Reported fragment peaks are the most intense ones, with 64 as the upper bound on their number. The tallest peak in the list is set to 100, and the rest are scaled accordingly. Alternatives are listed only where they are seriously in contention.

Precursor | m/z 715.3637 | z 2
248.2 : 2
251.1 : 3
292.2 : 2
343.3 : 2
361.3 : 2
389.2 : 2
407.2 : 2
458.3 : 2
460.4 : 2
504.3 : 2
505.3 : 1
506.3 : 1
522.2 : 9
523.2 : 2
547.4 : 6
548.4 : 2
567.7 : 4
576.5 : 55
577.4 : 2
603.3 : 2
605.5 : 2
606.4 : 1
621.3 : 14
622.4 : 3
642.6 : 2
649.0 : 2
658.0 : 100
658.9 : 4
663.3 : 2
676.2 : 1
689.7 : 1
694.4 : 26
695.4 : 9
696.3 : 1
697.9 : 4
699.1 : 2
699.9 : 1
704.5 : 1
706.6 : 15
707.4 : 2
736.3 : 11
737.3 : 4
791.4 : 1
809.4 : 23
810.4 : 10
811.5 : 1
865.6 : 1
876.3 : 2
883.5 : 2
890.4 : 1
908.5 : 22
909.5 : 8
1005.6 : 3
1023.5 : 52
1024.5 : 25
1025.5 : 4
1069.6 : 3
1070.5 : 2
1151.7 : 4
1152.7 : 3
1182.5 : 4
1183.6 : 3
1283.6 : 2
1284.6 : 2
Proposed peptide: DYKDVDFSVLTK
Confidence: 0.99
Not ruled out: n/a
Modified residues: none
Chemical formula: C65H100N14O22
Theoretical neutral mass: 1428.7137 Da
Error: -0.6 ppm
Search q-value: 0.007
Organism: Drosophila melanogaster
Residues the ladder does not order: T11-K12
Peaks accounted for: y2 248.2, a2 251.1, y3 361.3, b3-H2O 389.2, b3 407.2, y4 460.4, b4 522.2, b4 iso1 523.2, y5 547.4, y5 iso1 548.4, y10++ 576.5, b5 621.3, b5 iso1 622.4, y11-H2O++ 649.0, y11++ 658.0, y6 694.4, y6 iso1 695.4, precursor-H2O++ 706.6, b6 736.3, b6 iso1 737.3, y7 809.4, y7 iso1 810.4, b7 883.5, y8 908.5, y8 iso1 909.5, y9-H2O 1005.6, y9 1023.5, y9 iso1 1024.5, b9 1069.6, b9 iso1 1070.5, y10 1151.7, y10 iso1 1152.7, b10 1182.5, b10 iso1 1183.6

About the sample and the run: Species sampled: Drosophila melanogaster. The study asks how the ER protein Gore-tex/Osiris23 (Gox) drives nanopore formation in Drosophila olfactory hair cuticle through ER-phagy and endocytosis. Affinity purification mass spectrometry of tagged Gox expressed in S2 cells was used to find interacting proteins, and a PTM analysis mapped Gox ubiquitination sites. Experimental condition: strain: Schneider 2 (S2) cells; material: cultured cells; medium: Sf-900II serum-free medium. The sample was digested using trypsin. Expect fragment mass errors of up to 0.5 m/z.